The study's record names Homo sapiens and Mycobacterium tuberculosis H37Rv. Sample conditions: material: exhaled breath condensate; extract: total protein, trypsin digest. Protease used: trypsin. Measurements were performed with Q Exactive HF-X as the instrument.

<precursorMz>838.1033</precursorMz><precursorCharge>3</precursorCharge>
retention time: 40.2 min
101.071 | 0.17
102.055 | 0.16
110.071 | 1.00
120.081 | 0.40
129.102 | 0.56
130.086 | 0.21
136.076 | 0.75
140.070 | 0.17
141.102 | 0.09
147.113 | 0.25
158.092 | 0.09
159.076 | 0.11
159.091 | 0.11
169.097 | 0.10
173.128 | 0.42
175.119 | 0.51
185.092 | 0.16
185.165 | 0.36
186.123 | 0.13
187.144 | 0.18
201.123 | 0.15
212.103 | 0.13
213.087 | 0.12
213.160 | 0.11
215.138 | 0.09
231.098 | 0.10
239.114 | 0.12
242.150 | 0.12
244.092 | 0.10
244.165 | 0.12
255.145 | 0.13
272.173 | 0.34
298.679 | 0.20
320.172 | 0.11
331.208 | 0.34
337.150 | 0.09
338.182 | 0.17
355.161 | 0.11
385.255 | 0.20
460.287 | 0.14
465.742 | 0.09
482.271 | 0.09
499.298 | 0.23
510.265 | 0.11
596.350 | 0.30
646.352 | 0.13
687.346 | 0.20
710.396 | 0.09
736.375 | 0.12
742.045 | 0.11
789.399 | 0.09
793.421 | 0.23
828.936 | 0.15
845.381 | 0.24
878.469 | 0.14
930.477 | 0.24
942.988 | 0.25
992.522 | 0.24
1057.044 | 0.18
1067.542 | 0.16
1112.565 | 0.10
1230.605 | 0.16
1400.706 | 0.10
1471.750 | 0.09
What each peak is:
  175.119 y(1) +R
  331.208 y(3) +GV
  646.352 y(6) +ISD
  793.421 y(7) +F
  930.477 y(8) +H
  465.742 y(8)(2+)
  1067.542 y(9) +H
  1230.605 y(10) +Y
  1400.706 y(12) +AV
  1471.750 y(13) +A
  736.375 y(13)(2+)
  828.936 y(14)(2+) +K(cam)
  878.469 y(15)(2+) +V
  942.988 y(16)(2+) +E
  992.522 y(17)(2+) +V
  1057.044 y(18)(2+) +E
  159.076 b(2) +TG
  158.092 y(1)-17
  1112.565 y(19)-17(2+)
  244.165 a(3)
  173.128 internal IS-28
  201.123 internal IS
  242.150 internal LQ
  101.071 Q immonium
  102.055 E immonium
  110.071 H immonium
  120.081 F immonium
  136.076 Y immonium
Interpretation: TGLQEVEVK(cam)AAVYHHFISDGVR
Est. probability: 90%
Alternative assignments: none in contention
Error: +0.4 ppm
Explained intensity: 53%
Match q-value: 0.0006
Organism: Homo sapiens
Order not shown by the fragments: T1-G2, L3-Q4, A11-V12, I17-D19, G20-V21